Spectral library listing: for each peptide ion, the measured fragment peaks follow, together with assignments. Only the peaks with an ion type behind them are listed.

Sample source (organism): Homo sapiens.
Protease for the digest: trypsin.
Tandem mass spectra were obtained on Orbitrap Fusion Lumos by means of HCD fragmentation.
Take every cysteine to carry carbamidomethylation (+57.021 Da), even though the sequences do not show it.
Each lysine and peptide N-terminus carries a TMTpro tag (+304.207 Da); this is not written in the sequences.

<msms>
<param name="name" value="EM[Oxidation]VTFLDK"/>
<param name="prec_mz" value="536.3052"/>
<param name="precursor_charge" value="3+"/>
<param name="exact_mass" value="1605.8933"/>
<mz_values>928.48 927.55 910.47 900.48 864.48 826.50 781.41 763.40 753.41 717.41 680.36 679.43 652.37 616.36 581.29 566.35 563.28 548.34 517.29 451.32 434.26 305.21 261.16 249.12 233.16 229.12 221.13 201.12 183.11 120.08</mz_values>
<intensity_values>13 4 4 5 4 21 32 33 2 8 28 41 8 7 71 100 3 3 8 51 33 10 3 3 11 2 12 6 6 57</intensity_values>
<ion>"b5" "y5" "b5-H2O" "a5" "b5-CH4SO" "y4" "b4" "b4-H2O" "a4" "b4-CH4SO" "b3" "y3" "a3" "b3-CH4SO" "b2" "y2" "b2-H2O" "y2-H2O" "b2-CH4SO" "y1" "b1" "tag ion" "internal-FL" "internal-TF" "internal-FL-CO" "internal-LD" "internal-TF-CO" "internal-VT" "internal-VT-H2O" "immonium F"</ion>
</msms>
Probability: 99%